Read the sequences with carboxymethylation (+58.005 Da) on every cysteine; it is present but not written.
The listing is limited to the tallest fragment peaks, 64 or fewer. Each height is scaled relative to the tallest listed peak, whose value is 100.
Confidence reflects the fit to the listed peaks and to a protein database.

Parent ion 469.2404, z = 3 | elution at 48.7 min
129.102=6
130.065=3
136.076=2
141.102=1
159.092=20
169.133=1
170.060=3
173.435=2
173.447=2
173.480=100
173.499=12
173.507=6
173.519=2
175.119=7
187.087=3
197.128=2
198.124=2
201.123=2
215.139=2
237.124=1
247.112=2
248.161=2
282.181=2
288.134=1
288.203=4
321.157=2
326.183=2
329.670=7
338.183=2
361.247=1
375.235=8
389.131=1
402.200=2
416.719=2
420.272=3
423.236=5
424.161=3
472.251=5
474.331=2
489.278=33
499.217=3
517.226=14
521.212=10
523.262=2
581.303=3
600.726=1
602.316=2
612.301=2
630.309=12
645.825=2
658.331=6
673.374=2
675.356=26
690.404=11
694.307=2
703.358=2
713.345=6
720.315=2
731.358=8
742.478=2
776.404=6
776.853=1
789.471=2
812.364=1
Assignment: KSDADLTWNSLR
Confidence: near certain
Competing matches: none
Modified residues: none
Mass error: -0.3 ppm
Explained intensity: 46%
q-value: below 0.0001
Stretches of unproven order: K1-A4
Fragment annotation: {"immonium W": 159.092, "y1": 175.119, "int LT-18": 197.128, "b2-18": 198.124, "int SL": 201.123, "int LT": 215.139, "int TW": 288.134, "y2": 288.203, "y5-17(2+)": 329.670, "y5(2+)": 338.183, "y3": 375.235, "int SDAD": 389.131, "b4": 402.200, "y4-17": 472.251, "y4": 489.278, "b5-18": 499.217, "b5": 517.226, "a6": 602.316, "b6-18": 612.301, "b6": 630.309, "y5-17": 658.331, "y5": 675.356, "prec(2+)": 703.358, "b7-18": 713.345, "b7": 731.358, "y6": 776.404}

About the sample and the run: The sample was sourced from Sus scrofa. Sample details: material: vocal fold; treatment: native (not decellularized). Digestion enzyme: trypsin. MS instrument: Orbitrap Fusion.